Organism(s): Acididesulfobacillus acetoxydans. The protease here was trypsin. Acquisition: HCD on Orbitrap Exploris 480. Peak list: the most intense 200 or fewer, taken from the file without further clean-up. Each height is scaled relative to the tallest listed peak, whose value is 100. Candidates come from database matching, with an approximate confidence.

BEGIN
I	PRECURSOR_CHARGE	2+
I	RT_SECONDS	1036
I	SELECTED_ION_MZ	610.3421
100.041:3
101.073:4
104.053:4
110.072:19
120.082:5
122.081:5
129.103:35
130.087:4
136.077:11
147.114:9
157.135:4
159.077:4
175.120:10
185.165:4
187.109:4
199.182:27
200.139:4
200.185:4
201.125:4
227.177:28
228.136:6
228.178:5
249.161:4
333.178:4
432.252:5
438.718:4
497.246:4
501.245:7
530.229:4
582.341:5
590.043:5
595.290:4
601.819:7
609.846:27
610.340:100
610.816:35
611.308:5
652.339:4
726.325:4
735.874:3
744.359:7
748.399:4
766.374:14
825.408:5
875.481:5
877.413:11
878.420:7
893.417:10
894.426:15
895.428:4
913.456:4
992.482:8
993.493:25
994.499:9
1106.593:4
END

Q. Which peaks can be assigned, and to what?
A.
m/z 147.114: y1
m/z 333.178: y3
m/z 432.252: y4
m/z 652.339: y6
m/z 766.374: y7
m/z 894.426: y8
m/z 993.493: y9
m/z 497.246: y9^2+
m/z 1106.593: y10
m/z 227.177: b2
m/z 129.103: y1-18
m/z 130.087: y1-17
m/z 877.413: y8-17
m/z 438.718: y8-18^2+
m/z 199.182: a2
m/z 601.819: prec-17^2+
m/z 610.340: prec^2+
m/z 200.139: int VQ-28
m/z 228.136: int VQ
m/z 101.073: immonium Q
m/z 136.077: immonium Y
m/z 200.185: a2 isotope
m/z 228.178: b2 isotope
m/z 878.420: y8-17 isotope
m/z 895.428: y8 isotope
m/z 994.499: y9 isotope

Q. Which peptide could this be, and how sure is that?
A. LLVQNGYVGEK (prob. 99%)

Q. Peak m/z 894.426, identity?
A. mz=894.426; ion=y8; description=the last 8 residues (QNGYVGEK), charge 1+

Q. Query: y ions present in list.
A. y1, y3, y4, y6, y7, y8, y9 and y10.